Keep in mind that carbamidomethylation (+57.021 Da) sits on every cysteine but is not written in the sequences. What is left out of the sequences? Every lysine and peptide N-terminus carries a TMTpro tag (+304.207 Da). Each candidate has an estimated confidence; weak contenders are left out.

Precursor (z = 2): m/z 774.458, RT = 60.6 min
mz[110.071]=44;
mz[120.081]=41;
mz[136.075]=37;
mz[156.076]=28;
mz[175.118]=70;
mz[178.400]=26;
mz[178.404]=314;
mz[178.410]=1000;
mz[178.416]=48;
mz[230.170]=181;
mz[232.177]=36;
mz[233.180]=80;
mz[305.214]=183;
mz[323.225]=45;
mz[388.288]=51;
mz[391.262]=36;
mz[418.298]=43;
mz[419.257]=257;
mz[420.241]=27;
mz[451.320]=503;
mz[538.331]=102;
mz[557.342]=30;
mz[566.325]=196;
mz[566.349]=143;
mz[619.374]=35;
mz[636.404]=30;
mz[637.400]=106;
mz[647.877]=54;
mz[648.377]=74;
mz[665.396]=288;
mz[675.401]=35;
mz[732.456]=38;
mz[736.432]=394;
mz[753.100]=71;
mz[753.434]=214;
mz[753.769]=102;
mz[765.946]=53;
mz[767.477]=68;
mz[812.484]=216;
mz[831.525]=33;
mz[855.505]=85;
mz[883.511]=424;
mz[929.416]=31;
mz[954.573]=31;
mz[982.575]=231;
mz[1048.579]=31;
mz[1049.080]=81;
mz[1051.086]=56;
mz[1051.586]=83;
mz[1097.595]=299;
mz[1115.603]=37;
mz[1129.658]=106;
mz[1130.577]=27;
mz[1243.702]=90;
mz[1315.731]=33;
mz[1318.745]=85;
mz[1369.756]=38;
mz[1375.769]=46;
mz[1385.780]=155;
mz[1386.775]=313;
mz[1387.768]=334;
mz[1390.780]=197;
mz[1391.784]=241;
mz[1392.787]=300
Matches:
#1 NFVAFVDK - 0.99
PTMs: only the fixed ones
Intensity explained: 37%
Protein: Albumin (ALB, P02769)
Protein positions: 573-580
Organism: Bos taurus
Cleavage: one end was not made by the enzyme
Residues the ladder does not order: F5-V6
Fragment assignments:
mz,ion
451.320,y1
566.349,y2
812.484,y4
1129.658,y7
419.257,b1
566.325,b2
665.396,b3
736.432,b4
982.575,b6
1097.595,b7
391.262,a1
538.331,a2
637.400,a3
954.573,a6
765.946,p-NH3(2+)
120.081,imm(F)
305.214,cleaved tag

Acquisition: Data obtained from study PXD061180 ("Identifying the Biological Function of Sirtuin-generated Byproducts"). Taxonomy: Homo sapiens. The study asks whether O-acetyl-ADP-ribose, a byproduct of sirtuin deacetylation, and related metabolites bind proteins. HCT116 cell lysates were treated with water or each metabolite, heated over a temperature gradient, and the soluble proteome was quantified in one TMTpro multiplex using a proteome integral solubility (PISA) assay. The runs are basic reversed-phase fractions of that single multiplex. Protease: trypsin. Spectra from Orbitrap Fusion Lumos, fragmentation method HCD.